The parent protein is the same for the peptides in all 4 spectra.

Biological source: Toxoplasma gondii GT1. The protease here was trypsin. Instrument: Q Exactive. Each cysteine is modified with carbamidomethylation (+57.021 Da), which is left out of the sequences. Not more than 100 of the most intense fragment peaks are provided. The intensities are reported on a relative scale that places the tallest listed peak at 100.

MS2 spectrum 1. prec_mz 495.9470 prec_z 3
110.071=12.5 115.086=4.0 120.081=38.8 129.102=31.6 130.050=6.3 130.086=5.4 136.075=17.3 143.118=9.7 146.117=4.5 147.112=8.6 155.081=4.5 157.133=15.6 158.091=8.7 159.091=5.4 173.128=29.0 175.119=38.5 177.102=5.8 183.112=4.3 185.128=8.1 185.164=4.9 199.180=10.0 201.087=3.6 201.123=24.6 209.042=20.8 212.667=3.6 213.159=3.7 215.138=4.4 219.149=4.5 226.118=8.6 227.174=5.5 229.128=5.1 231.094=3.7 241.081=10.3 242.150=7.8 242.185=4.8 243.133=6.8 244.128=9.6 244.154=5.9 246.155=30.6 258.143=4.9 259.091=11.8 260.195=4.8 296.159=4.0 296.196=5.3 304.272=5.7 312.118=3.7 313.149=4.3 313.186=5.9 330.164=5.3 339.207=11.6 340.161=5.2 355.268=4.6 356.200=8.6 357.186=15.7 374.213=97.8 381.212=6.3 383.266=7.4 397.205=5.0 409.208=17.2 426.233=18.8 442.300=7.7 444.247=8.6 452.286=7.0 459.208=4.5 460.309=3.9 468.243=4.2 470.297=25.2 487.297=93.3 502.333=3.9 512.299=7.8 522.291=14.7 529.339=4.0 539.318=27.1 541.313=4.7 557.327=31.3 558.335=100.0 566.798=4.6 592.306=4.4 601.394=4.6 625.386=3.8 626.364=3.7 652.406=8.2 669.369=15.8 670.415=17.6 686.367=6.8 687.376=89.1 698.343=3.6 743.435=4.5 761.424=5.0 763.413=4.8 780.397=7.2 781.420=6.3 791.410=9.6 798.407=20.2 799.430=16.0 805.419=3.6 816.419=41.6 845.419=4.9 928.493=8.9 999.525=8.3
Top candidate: DKLLSIEEAIQAR [99%]
Matched peaks:
175.119 → y1
246.155 → y2
374.213 → y3
487.297 → y4
244.154 → y4^2
558.335 → y5
687.376 → y6
816.419 → y7
244.128 → b2
470.297 → b4
557.327 → b5
670.415 → b6
928.493 → b8
999.525 → b9
158.091 → y1-NH3
229.128 → y2-NH3
356.200 → y3-H2O
357.186 → y3-NH3
541.313 → y5-NH3
669.369 → y6-H2O
798.407 → y7-H2O
226.118 → b2-H2O
452.286 → b4-H2O
539.318 → b5-H2O
652.406 → b6-H2O
442.300 → a4
157.133 → internal AI-CO
173.128 → internal LS-CO
183.112 → internal LS-H2O
185.128 → internal AI
199.180 → internal LL-CO
201.087 → internal EA
201.123 → internal LS
215.138 → internal IE-CO
227.174 → internal LL
241.081 → internal EE-H2O
242.150 → internal IQ
242.185 → internal KL
243.133 → internal IE
259.091 → internal EE
313.186 → internal AIQ
330.164 → internal SIE
355.268 → internal KLL
459.208 → internal SIEE

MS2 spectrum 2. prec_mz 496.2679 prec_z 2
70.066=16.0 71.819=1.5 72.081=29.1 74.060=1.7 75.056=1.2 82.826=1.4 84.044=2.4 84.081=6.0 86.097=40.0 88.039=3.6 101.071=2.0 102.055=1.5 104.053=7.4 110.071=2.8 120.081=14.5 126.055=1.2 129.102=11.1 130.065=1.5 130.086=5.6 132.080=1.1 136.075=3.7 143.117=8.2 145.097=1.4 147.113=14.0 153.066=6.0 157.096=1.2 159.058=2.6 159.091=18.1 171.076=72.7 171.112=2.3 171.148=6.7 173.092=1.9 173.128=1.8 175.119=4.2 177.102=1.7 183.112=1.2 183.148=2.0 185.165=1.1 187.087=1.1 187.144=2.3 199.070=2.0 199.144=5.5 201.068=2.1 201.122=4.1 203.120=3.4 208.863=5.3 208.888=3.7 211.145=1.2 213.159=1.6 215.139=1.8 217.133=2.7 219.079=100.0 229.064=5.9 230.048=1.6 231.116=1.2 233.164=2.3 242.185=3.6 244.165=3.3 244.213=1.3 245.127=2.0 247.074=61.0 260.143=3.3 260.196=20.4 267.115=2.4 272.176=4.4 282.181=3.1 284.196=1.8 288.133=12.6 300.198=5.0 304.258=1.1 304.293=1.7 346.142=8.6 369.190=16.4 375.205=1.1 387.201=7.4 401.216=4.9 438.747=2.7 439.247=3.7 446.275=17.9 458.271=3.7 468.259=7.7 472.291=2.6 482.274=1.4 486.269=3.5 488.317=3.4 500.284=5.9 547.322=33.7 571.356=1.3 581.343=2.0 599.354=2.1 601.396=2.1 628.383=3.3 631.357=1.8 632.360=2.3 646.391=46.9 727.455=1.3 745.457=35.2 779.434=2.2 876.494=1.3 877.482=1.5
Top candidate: DMVVTWLK [99%]
Matched peaks:
147.113 → y1
260.196 → y2
446.275 → y3
547.322 → y4
646.391 → y5
745.457 → y6
876.494 → y7
247.074 → b2
346.142 → b3
129.102 → y1-H2O
130.086 → y1-NH3
242.185 → y2-H2O
628.383 → y5-H2O
229.064 → b2-H2O
88.039 → a1
219.079 → a2
171.148 → internal VV-CO
173.128 → internal VT-CO
183.112 → internal VT-H2O
199.144 → internal VV
201.122 → internal VT
203.120 → internal MV-CO
231.116 → internal MV
288.133 → internal TW
369.190 → internal VTW-H2O
387.201 → internal VTW
401.216 → internal TWL
486.269 → internal VVTW
500.284 → internal VTWL
72.081 → imm. V
74.060 → imm. T
84.081 → imm. K-NH3
86.097 → imm. L/I
104.053 → imm. M
159.091 → imm. W

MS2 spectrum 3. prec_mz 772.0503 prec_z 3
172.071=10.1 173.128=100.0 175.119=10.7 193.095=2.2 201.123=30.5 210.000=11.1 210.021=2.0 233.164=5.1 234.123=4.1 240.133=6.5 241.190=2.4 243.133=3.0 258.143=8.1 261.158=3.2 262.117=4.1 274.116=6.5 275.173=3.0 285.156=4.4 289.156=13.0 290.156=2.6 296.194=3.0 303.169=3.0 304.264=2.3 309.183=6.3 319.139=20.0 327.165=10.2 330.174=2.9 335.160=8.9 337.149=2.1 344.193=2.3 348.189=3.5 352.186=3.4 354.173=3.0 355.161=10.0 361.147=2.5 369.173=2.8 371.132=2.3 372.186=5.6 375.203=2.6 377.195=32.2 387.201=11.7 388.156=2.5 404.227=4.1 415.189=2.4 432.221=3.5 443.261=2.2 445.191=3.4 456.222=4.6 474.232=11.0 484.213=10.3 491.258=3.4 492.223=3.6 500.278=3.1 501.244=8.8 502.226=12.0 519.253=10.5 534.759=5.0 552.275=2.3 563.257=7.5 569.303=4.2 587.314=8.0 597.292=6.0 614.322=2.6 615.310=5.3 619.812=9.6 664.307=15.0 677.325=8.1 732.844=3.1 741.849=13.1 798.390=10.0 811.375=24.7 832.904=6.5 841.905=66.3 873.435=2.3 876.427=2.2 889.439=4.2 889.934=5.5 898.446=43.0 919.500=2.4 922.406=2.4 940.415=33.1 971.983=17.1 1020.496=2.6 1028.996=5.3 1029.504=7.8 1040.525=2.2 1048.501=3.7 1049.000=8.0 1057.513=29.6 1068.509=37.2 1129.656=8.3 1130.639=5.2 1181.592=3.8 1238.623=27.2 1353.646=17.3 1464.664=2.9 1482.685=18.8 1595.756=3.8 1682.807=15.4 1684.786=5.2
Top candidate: SLGNFISIEDGIKEFTADAMR [99%]
Matched peaks:
175.119 → y1
377.195 → y3
492.223 → y4
563.257 → y5
664.307 → y6
811.375 → y7
940.415 → y8
1068.509 → y9
534.759 → y9^2
1181.592 → y10
1238.623 → y11
619.812 → y11^2
1353.646 → y12
677.325 → y12^2
1482.685 → y13
741.849 → y13^2
1595.756 → y14
798.390 → y14^2
1682.807 → y15
841.905 → y15^2
898.446 → y16^2
971.983 → y17^2
1028.996 → y18^2
1057.513 → y19^2
201.123 → b2
258.143 → b3
372.186 → b4
519.253 → b5
922.406 → y8-H2O
1464.664 → y13-H2O
732.844 → y13-H2O^2
832.904 → y15-H2O^2
889.439 → y16-H2O^2
889.934 → y16-NH3^2
1020.496 → y18-NH3^2
1048.501 → y19-H2O^2
1049.000 → y19-NH3^2
240.133 → b3-H2O
354.173 → b4-H2O
355.161 → b4-NH3
501.244 → b5-H2O
502.226 → b5-NH3
614.322 → b6-H2O
615.310 → b6-NH3
173.128 → a2
344.193 → a4
491.258 → a5
172.071 → internal GN
233.164 → internal FI-CO
234.123 → internal NF-CO
243.133 → internal IE
261.158 → internal FI
262.117 → internal NF
285.156 → internal LGN
319.139 → internal GNF
348.189 → internal FIS
375.203 → internal NFI
432.221 → internal LGNF
445.191 → internal SIED
1029.504 → y18^2 isotope

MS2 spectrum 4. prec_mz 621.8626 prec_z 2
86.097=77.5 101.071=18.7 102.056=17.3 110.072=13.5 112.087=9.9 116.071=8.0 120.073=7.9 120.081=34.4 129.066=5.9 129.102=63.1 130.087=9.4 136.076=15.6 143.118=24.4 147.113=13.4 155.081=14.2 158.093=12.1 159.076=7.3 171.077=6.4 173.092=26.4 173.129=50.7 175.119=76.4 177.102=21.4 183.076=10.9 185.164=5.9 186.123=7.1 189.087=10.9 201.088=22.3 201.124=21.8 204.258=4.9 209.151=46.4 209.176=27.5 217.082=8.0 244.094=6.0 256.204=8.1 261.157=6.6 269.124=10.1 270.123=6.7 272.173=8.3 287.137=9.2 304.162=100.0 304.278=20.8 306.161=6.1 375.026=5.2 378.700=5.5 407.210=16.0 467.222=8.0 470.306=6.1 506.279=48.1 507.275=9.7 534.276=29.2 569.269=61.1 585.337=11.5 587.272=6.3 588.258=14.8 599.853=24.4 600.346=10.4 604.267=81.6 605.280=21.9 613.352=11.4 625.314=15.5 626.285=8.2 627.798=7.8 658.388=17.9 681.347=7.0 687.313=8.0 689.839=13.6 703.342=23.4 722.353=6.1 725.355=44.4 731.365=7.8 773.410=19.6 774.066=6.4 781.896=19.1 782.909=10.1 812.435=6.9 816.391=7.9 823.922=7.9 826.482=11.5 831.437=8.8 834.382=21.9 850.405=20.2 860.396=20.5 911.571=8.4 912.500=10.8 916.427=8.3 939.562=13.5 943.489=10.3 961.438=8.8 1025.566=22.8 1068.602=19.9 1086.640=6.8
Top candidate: TVIRDQLIER [99%]
Matched peaks:
175.119 → y1
304.162 → y2
658.388 → y5
773.410 → y6
201.124 → b2
470.306 → b4
585.337 → b5
826.482 → b7
939.562 → b8
1068.602 → b9
158.093 → y1-NH3
287.137 → y2-NH3
378.700 → y6-NH3^2
912.500 → y7-NH3
1025.566 → y8-NH3
173.129 → a2
911.571 → a8
613.352 → p-NH3^2
86.097 → imm. L/I
101.071 → imm. Q
102.056 → imm. E
112.087 → imm. R-NH3

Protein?
leucine--tRNA ligase (TGGT1_292080, S7UPR1).

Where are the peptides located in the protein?
DKLLSIEEAIQAR (114-126), TVIRDQLIER (661-670), SLGNFISIEDGIKEFTADAMR (896-916), DMVVTWLK (1022-1029).

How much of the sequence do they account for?
Coverage 4% (52/1261 residues).